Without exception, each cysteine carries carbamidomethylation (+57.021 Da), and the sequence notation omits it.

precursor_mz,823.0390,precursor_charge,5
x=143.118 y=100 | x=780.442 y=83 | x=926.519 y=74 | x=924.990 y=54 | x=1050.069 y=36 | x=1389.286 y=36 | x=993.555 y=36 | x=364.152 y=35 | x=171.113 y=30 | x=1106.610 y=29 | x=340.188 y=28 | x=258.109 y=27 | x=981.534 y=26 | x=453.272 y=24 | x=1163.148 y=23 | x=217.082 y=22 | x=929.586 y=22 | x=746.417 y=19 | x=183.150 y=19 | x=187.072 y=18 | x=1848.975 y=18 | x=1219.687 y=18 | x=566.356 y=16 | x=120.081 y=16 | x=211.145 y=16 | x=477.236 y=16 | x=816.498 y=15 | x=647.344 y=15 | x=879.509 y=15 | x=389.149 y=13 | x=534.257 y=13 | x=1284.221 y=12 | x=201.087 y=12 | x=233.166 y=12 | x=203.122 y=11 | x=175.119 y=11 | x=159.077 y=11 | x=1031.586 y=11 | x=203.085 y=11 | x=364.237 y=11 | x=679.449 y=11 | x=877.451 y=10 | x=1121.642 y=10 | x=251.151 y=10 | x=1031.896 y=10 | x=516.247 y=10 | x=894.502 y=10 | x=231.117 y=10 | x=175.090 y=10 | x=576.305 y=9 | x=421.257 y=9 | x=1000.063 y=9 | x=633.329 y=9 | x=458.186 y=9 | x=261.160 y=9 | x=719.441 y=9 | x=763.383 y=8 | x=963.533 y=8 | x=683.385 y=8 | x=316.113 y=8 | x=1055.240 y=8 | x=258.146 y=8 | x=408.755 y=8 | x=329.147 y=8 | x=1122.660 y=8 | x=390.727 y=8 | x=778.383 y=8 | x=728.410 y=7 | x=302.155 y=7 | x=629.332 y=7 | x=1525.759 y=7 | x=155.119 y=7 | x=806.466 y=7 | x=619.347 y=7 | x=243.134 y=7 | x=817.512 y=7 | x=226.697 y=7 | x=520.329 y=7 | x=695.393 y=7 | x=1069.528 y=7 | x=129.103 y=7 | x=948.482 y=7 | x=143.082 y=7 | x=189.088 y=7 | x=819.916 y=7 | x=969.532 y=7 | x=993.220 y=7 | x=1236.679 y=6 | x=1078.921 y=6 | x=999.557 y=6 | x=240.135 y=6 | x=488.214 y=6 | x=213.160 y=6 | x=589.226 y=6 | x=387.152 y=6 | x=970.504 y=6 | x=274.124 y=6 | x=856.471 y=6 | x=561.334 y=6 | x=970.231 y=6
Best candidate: GISEFIVMAADAEPLEIILHLPLLCEDKNVPYVFVR (confidence 0.99)
Molecular formula: C190H300N44O53S2 | Precursor error: +0.3 ppm | Share of listed intensity explained: 84% | Cleavages seen: 28 of 35 | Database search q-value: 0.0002 | Protein: NHP2-like protein 1 (SNU13, P55769) | Position in protein: 49-84 | Precursor neutral mass: 4110.159 Da | Order not fixed by the main ion series: G1-I2, E4-F5, A10-D11, P14-L15, P22-L23, C25-E26, F34-V35
Identified fragments: 120.081 immonium F, 143.082 internal AA, 143.118 a2, 159.077 internal AD-CO, 171.113 b2, 175.090 internal MA-CO, 175.119 y1, 183.150 internal PL-CO, 187.072 internal AD, 189.088 internal SE-CO, 201.087 internal AE, 203.085 internal MA, 203.122 internal VM-CO, 211.145 internal PL, 213.160 internal IV, 217.082 internal SE, 231.117 internal VM, 233.166 internal FI-CO, 240.135 b3-H2O, 243.134 internal LE, 251.151 internal LH, 258.109 internal AAD, 258.146 b3, 261.160 internal FI, 274.124 internal LC, 302.155 internal VMA, 316.113 internal DAE, 329.147 internal AADA, 340.188 internal EPL, 364.152 internal SEF, 364.237 internal ILH, 387.152 internal ADAE, 389.149 internal MAAD, 390.727 y6^2+, 421.257 y3, 453.272 internal PLEI, 477.236 internal ISEF, 516.247 b5-H2O, 520.329 y4, 534.257 b5, 561.334 y9^2+, 566.356 internal PLEII, 619.347 a6, 629.332 b6-H2O, 647.344 b6, 683.385 y5, 728.410 b7-H2O, 746.417 b7, 763.383 y12^2+, 780.442 y6, 819.916 y13^2+, 856.471 y21^3+, 877.451 b8, 879.509 y7, 924.990 y15^2+, 926.519 y23^3+, 948.482 b9, 969.532 y24^3+, 981.534 y16^2+, 993.220 y25^3+, 993.555 y8, 1050.069 y17^2+, 1055.240 y27^3+, 1078.921 y28^3+, 1106.610 y18^2+, 1121.642 y9, 1163.148 y19^2+, 1219.687 y20^2+, 1236.679 y10, 1284.221 y21^2+, 1389.286 y23^2+, 1525.759 y12, 1848.975 y15

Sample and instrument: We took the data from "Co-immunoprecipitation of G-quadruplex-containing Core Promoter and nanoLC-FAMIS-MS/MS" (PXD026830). The biological source of the sample is Homo sapiens. Sample details: strain: HEK293T; material: nuclear extract; extract: pull-down with biotinylated G4-containing core promoter DNA; treatment: TMPyP4; dose: 20 µM. Proteolysis was carried out with trypsin. Mass spectrometer: Orbitrap Exploris 480. Fragmentation method: HCD.